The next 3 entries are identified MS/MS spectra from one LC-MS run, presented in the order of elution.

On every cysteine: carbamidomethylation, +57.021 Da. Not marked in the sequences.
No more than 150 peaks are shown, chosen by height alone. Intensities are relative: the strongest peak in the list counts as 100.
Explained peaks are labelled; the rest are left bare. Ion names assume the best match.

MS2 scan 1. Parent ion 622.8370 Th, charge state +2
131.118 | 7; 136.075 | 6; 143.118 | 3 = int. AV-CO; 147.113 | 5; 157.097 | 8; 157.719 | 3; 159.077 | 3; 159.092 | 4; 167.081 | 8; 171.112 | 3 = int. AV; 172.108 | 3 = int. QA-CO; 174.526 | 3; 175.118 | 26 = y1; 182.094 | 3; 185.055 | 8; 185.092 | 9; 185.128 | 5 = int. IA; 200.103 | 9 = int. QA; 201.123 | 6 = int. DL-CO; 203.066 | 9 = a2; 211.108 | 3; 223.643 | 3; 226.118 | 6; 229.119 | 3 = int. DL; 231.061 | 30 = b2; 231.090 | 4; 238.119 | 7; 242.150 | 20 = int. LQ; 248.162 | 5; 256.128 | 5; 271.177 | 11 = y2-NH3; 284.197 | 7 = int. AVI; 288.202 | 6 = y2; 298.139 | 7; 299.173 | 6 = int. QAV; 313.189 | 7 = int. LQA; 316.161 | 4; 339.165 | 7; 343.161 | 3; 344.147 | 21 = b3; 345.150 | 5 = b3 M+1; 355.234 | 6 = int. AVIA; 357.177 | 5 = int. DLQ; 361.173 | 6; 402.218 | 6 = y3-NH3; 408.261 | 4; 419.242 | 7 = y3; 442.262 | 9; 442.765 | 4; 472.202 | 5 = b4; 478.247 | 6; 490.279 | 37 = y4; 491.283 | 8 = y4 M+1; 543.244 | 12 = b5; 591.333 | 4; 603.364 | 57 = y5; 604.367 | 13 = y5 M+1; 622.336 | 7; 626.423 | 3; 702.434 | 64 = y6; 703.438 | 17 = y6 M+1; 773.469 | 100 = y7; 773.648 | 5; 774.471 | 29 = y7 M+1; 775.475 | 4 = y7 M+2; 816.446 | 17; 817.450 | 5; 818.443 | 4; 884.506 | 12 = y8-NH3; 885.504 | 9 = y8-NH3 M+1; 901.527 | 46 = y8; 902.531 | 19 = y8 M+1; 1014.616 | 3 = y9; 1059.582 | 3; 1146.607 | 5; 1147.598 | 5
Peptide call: DDLQAVIAMLR (confidence 99%)

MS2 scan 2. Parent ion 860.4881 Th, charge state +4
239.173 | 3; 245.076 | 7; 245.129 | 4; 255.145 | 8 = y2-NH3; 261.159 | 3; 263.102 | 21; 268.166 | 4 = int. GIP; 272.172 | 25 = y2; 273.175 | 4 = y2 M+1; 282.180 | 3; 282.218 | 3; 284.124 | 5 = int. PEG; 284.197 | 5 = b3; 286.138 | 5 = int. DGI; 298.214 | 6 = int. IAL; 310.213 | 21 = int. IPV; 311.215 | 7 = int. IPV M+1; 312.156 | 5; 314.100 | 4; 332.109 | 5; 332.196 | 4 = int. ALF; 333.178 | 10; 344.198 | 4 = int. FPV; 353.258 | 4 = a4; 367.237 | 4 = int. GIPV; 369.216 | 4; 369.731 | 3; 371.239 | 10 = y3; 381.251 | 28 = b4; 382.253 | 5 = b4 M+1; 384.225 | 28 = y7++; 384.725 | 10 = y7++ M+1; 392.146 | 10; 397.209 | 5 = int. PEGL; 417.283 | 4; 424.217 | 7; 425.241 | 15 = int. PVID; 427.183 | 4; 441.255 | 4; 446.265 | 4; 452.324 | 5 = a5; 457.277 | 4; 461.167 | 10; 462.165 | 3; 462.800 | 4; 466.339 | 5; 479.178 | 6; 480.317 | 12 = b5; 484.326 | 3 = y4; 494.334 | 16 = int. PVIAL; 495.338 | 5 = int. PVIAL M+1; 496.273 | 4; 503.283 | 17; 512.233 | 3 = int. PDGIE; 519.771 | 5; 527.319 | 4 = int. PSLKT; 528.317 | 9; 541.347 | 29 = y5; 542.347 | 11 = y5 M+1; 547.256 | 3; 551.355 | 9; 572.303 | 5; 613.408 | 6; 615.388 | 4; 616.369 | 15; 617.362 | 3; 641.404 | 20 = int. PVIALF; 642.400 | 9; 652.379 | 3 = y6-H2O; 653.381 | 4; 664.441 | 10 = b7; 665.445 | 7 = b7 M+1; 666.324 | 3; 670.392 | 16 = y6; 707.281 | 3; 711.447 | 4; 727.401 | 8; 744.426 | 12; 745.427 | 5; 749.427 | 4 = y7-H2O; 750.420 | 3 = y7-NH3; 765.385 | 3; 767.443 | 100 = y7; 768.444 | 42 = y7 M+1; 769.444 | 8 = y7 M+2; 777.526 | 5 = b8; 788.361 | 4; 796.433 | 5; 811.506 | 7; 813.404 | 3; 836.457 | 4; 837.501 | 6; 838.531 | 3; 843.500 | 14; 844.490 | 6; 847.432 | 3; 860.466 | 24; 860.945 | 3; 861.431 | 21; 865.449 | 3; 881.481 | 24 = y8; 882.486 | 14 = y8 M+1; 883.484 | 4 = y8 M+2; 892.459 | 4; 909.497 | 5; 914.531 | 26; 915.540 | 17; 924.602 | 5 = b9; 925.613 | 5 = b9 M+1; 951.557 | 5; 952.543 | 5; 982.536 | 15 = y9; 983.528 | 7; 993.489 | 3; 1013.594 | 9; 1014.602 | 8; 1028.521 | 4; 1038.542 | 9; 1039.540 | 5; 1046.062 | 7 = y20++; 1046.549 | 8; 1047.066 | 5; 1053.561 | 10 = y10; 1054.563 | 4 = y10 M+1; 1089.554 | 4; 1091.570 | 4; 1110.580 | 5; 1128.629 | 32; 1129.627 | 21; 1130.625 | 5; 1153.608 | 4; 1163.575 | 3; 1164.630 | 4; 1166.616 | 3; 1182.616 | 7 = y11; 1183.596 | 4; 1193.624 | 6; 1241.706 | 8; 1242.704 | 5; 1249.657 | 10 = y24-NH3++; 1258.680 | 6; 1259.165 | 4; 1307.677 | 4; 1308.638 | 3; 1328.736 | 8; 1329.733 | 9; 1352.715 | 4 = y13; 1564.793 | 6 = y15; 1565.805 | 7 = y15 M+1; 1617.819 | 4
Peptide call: LGIPVIALFPVIDPSLKTPDGIEATNPEGLVPR (confidence 99%)

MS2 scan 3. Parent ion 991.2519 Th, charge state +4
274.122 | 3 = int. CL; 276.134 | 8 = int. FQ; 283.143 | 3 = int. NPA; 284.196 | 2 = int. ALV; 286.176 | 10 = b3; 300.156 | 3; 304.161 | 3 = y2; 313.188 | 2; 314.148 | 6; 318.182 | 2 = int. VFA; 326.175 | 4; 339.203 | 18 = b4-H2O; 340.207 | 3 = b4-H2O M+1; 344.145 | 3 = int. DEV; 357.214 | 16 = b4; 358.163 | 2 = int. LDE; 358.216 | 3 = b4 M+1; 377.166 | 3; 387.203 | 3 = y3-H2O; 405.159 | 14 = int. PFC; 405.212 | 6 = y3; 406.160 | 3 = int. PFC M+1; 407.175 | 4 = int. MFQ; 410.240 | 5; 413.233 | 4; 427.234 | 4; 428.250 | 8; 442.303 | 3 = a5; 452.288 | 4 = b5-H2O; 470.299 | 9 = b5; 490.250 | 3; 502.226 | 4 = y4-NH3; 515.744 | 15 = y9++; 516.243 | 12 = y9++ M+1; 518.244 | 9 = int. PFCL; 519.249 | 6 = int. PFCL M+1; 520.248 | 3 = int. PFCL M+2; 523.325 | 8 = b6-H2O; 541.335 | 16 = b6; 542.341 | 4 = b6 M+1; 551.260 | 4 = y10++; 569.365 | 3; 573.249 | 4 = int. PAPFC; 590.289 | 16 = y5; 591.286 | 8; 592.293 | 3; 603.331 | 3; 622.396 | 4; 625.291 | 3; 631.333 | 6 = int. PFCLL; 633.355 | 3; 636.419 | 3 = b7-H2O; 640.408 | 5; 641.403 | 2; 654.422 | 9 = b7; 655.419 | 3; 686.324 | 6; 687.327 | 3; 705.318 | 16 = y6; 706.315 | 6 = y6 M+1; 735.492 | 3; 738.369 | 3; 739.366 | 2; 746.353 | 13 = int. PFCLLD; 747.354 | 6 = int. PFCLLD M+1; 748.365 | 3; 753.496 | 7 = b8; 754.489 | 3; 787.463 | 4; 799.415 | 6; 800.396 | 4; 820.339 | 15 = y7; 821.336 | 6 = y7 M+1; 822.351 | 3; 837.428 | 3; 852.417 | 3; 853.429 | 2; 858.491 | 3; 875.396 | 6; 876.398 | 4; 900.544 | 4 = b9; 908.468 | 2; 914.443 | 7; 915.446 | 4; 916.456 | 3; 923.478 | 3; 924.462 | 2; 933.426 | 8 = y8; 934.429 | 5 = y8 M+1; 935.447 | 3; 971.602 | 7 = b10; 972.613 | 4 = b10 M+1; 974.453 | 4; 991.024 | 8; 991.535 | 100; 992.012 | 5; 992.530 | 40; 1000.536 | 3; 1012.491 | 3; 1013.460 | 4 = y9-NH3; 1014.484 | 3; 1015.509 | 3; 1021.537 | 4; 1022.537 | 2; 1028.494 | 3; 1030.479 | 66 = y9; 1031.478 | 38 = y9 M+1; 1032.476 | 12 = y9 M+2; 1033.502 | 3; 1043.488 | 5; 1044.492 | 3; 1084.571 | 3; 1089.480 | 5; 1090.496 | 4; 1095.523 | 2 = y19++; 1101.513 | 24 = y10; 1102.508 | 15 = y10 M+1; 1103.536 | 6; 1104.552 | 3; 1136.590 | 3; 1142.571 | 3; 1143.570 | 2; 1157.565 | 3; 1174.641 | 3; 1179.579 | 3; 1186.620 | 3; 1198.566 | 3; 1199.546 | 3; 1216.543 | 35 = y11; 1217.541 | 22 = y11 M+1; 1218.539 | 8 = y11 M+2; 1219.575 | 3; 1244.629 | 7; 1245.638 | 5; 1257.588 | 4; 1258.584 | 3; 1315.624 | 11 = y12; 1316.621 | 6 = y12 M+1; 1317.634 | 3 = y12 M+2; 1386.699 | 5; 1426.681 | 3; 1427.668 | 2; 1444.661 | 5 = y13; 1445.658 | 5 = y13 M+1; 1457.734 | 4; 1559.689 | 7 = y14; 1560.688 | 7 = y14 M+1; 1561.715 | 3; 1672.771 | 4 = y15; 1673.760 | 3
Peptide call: ALTAIALVFAMFQLNPAPFCLLDEVDAPLDDANTER (confidence 99%)

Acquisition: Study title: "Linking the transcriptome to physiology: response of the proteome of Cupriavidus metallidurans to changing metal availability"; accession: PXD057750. Derived from Cupriavidus metallidurans CH34. Cupriavidus metallidurans CH34 and its plasmid-free derivative AE104 were challenged with a toxic metal mix or starved of metals with EDTA and compared with untreated controls. Label-free bottom-up proteomics measured the proteome changes after 3 hours (1.5 cell duplications), in soluble and membrane fractions. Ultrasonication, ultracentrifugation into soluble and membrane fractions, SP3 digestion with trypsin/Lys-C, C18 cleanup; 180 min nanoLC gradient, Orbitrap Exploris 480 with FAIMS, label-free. Digestion was done with trypsin. Mass spectrometer: Orbitrap Exploris 480. Fragmentation method: HCD.